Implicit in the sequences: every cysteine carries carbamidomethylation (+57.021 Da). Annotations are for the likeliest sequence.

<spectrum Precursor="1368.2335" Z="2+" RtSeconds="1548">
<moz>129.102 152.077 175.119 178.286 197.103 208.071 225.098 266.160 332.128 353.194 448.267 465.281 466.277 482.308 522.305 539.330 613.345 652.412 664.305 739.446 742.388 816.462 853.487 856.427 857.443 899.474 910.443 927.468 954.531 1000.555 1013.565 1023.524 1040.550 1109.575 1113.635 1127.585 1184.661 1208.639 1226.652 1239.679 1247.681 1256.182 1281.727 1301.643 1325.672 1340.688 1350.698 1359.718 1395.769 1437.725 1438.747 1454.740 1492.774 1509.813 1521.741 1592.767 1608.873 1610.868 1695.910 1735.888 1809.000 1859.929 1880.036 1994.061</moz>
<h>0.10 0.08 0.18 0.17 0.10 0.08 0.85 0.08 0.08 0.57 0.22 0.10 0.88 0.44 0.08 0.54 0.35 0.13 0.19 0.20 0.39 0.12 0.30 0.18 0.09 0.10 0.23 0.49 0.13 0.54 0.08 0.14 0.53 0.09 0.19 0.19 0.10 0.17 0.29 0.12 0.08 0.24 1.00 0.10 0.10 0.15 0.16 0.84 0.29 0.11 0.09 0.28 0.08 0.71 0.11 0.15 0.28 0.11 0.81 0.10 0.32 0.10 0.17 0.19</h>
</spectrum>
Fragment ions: 175.119 (y1) | 482.308 (y4) | 539.330 (y5) | 652.412 (y6) | 739.446 (y7) | 853.487 (y8) | 1000.555 (y9) | 1113.635 (y10) | 1184.661 (y11) | 1281.727 (y12) | 1395.769 (y13) | 1509.813 (y14) | 1608.873 (y15) | 1695.910 (y16) | 1809.000 (y17) | 1880.036 (y18) | 1994.061 (y19) | 1256.182 (y23^2) | 225.098 (b2) | 353.194 (b3) | 466.277 (b4) | 613.345 (b5) | 742.388 (b6) | 856.427 (b7) | 927.468 (b8) | 1040.550 (b9) | 1127.585 (b10) | 1226.652 (b11) | 1340.688 (b12) | 1454.740 (b13) | 1735.888 (b16) | 465.281 (y4-NH3) | 522.305 (y5-NH3) | 1492.774 (y14-NH3) | 1247.681 (y23-NH3^2) | 448.267 (b4-H2O) | 910.443 (b8-NH3) | 1023.524 (b9-NH3) | 1109.575 (b10-H2O) | 1208.639 (b11-H2O) | 1437.725 (b13-NH3) | 197.103 (a2) | 899.474 (a8) | 1359.718 (precursor-NH3^2) | 266.160 (internal HK)
First choice: SHKLFENALSVNNPALFNSLGPPLR (very high)
PTMs: none | Theoretical neutral mass: 2734.4555 Da | Error: -1.1 ppm | Share of listed intensity explained: 87% | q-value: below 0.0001 | Source protein: Tudor domain-containing protein 1 (Tdrd1, Q99MV1) | Stretches of unproven order: S1-H2, P22-L24

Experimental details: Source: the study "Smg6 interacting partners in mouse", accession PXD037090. The sample was obtained from Mus musculus. Proteolytic enzyme: trypsin. Precursors were fragmented using HCD; instrument: LTQ Orbitrap Elite.